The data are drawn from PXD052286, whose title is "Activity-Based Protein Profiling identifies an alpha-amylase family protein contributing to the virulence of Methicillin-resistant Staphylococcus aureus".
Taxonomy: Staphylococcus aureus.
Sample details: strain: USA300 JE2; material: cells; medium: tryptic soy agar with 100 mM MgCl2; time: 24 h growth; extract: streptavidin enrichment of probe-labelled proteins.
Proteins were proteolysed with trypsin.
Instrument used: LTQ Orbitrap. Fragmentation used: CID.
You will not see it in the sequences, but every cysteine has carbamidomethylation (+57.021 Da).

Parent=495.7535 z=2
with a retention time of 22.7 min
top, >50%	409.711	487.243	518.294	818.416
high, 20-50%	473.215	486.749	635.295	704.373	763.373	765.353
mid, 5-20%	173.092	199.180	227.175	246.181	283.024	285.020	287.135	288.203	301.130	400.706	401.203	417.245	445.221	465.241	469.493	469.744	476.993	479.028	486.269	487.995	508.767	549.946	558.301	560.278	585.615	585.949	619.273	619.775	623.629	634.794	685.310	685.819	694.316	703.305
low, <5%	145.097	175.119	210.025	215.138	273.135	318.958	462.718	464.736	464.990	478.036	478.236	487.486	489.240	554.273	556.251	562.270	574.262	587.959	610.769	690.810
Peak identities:
818.42	y(6)
518.29	y(4)
487.24	p-NH3++
409.71	y(6)++
704.37	y(5)
486.75	p-H2O++
473.22	b(4)
417.25	y(3)
288.20	y(2)
445.22	a(4)
400.71	y(6)-H2O++
173.09	b(2)
401.20	y(6)-NH3++
301.13	internal-NW
287.14	b(3)
703.31	b(6)
574.26	b(5)
175.12	y(1)
273.14	internal-NW-CO
145.10	a(2)
556.25	b(5)-H2O
Matches:
- TANWTEIR 99%
Elemental formula: C43H67N13O14
Error: -0.6 ppm
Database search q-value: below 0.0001
Protein match: Glycine--tRNA ligase (glyQS, P67034)
Position in protein: 142-149
Residues the ladder does not order: T1-A2